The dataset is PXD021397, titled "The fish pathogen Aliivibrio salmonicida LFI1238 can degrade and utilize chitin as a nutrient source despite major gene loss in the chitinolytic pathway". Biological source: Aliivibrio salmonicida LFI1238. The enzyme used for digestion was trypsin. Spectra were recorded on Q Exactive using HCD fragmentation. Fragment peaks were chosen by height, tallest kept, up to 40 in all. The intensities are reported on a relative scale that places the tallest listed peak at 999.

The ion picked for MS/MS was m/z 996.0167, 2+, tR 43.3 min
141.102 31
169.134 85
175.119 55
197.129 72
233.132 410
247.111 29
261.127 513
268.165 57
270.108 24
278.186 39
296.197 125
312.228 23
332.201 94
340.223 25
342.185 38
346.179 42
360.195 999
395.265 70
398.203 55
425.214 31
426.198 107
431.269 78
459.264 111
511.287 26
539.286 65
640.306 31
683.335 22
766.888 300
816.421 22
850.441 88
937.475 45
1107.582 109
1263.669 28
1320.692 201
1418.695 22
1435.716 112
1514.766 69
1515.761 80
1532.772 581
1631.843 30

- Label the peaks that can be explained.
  {"360.195": "b3", "1532.772": "y15", "261.127": "b2", "233.132": "a2", "766.888": "y15²⁺", "1320.692": "y13", "296.197": "b3-CH4SO", "1435.716": "y14", "459.264": "b4", "1107.582": "y10", "426.198": "internal PN(deam)GGV", "332.201": "a3", "850.441": "y7", "1515.761": "y15-H2O+i", "431.269": "a4", "197.129": "b2-CH4SO", "395.265": "b4-CH4SO", "1514.766": "y15-H2O", "539.286": "internal PN(deam)GGVI", "175.119": "y1", "937.475": "y8", "342.185": "b3-H2O", "425.214": "y3", "640.306": "y5", "1631.843": "y16", "1263.669": "y12", "270.108": "internal PN(deam)G", "312.228": "internal IVV", "1418.695": "y14-NH3", "816.421": "y16²⁺"}

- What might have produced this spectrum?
  M(ox)IVVPN(deam)GGVIGSPITNYSR
ID confidence: 99%
Other possibilities: nothing close

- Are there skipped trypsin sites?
  Zero.

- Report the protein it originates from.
  Small-conductance mechanosensitive channel (mscS, B6EKX8), residues 167 to 185.

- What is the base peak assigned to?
  Ion b3 is the peak at m/z 360.195: the first 3 residues (MIV), charge 1+.